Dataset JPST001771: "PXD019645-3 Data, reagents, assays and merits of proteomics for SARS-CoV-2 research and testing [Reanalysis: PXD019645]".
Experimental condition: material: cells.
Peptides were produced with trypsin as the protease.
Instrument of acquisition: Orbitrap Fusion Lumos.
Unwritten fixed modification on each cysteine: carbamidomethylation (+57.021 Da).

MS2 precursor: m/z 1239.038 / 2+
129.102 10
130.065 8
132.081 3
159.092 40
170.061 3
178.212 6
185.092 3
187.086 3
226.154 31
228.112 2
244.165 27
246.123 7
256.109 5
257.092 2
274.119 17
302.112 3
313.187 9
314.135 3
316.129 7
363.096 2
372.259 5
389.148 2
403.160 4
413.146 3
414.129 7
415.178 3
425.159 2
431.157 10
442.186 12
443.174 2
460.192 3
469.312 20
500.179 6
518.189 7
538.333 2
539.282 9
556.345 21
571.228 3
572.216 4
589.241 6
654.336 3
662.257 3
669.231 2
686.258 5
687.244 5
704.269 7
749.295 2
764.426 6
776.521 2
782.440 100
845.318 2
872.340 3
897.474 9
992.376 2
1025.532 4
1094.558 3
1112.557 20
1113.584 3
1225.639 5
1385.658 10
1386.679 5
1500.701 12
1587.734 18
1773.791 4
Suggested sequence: WSWEDWSDCLSQDPESPKPK (prob. 0.99)
PTMs: only the fixed ones
Molecular formula: C110H153N27O37S
Bonds covered: 16 of 19
Neutral mass: 2476.061 Da
Order not shown by the fragments: W1-S2, P14-E15, P19-K20
Explained peaks:
  782.440 y7
  159.092 W immonium
  226.154 y2-H2O
  244.165 y2
  556.345 y5
  1112.557 y10
  469.312 y4
  1587.734 y14
  274.119 b2
  1500.701 y13
  442.186 b3-H2O
  129.102 y1-H2O
  431.157 internal WED
  1385.658 y12
  539.282 internal PESPK
  897.474 y8
  313.187 internal SPK
  246.123 a2
  518.189 internal SWED
  316.129 internal WE
  704.269 b5
  589.241 b4
  764.426 y7-H2O
  1225.639 y11
  372.259 y3
  686.258 b5-H2O
  256.109 b2-H2O
  403.160 internal SWE
  1025.532 y9
  1773.791 y15
  872.340 b6-H2O
  460.192 b3
  413.146 internal WED-H2O
  185.092 internal SP
  571.228 b4-H2O
  314.135 internal PES
  302.112 internal DW
  1094.558 y10-H2O
  363.096 internal SDC
  389.148 internal DWS
  538.333 y5-H2O